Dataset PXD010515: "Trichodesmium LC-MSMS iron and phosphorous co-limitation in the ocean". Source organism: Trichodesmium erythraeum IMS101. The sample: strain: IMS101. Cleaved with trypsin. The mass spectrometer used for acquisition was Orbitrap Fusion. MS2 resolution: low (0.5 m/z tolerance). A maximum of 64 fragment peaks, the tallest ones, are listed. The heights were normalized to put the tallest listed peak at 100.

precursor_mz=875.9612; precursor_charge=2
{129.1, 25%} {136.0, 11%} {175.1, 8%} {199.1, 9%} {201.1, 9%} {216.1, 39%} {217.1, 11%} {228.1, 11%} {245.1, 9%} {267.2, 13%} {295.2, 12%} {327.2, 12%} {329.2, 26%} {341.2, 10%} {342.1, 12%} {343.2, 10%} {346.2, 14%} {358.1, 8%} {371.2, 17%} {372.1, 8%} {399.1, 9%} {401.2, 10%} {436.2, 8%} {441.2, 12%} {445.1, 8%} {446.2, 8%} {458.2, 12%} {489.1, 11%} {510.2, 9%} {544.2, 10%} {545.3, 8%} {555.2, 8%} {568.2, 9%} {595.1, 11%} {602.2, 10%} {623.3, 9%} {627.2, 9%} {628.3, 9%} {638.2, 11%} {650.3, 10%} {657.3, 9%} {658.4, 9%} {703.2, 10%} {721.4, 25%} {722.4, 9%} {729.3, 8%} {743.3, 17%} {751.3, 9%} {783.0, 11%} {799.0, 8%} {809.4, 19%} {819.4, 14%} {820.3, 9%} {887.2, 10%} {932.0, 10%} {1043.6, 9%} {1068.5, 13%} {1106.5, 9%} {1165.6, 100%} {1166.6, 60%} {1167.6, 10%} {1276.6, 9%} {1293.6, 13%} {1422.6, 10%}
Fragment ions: [(175.1, "y1"), (650.3, "y5"), (721.4, "y6"), (1068.5, "y9"), (1165.6, "y10"), (1293.6, "y11"), (1422.6, "y12"), (216.1, "b2"), (329.2, "b3"), (458.2, "b4"), (1276.6, "y11-NH3"), (199.1, "b2-NH3"), (441.2, "b4-NH3"), (568.2, "b5-H2O"), (722.4, "y6 13C"), (1166.6, "y10 13C")]
Candidates:
- SQLEQPFTVAFSQLR | 99%
Mods: none; Chemical formula: C79H123N21O24; Precursor mass error: +1.6 ppm; Share of listed intensity explained: 42%; Observed mass: 1749.908 Da; Stretches of unproven order: S1-Q2, F7-V9, F11-L14